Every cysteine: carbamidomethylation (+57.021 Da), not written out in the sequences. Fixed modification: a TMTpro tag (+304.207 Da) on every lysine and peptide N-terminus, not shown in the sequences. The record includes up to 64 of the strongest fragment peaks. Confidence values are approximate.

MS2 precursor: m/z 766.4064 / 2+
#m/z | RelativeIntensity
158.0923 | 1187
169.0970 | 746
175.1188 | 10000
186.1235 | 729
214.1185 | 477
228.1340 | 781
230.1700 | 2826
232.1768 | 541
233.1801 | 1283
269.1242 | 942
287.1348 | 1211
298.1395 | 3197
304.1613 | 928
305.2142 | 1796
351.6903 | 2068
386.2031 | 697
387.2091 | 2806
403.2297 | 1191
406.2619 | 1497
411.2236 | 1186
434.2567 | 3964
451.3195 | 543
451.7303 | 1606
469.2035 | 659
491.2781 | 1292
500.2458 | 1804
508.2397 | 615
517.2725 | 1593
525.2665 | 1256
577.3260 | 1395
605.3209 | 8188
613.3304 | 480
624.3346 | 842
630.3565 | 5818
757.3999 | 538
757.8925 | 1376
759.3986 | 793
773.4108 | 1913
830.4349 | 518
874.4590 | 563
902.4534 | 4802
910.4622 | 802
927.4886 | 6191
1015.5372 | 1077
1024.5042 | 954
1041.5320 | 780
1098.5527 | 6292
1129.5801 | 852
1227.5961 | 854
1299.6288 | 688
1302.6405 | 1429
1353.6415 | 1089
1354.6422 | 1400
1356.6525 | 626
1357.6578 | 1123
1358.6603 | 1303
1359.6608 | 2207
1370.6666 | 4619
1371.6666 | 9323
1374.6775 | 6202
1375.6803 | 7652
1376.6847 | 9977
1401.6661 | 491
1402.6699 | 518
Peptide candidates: {"EGNPAEINVER": 0.99}
Elemental formula: C58[13C]7H107N17[15N]2O23
Mass error: +1.3 ppm
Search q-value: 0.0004
Precursor neutral mass: 1530.798 Da
Residues the ladder does not order: none
Fragment ions: {"158.09": "y1-NH3", "169.10": "int(PA)", "175.12": "y1", "186.12": "int(NV-CO)", "214.12": "int(NV)", "228.13": "int(IN)", "269.12": "int(GNP)", "287.13": "y2-NH3", "298.14": "int(PAE)", "304.16": "y2", "305.21": "intact tag", "386.20": "y3-NH3", "403.23": "y3", "406.26": "a1", "411.22": "int(PAEI)", "434.26": "b1", "491.28": "b2", "500.25": "y4-NH3", "517.27": "y4", "525.27": "int(PAEIN)", "577.33": "a3", "605.32": "b3", "613.33": "y5-NH3", "624.33": "int(PAEINV)", "630.36": "y5", "757.40": "parent-H2O++", "757.89": "parent-NH3++", "759.40": "y6", "773.41": "b5", "830.43": "y7", "874.46": "a6", "902.45": "b6", "910.46": "y8-NH3", "927.49": "y8", "1015.54": "b7", "1024.50": "y9-NH3", "1041.53": "y9", "1098.55": "y10", "1129.58": "b8"}

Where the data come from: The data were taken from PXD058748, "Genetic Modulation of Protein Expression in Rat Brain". The sample was taken from Rattus norvegicus. The sample: material: whole brain. The protease here was trypsin. The fragmentation method was HCD, and the measurements were made on Orbitrap Fusion.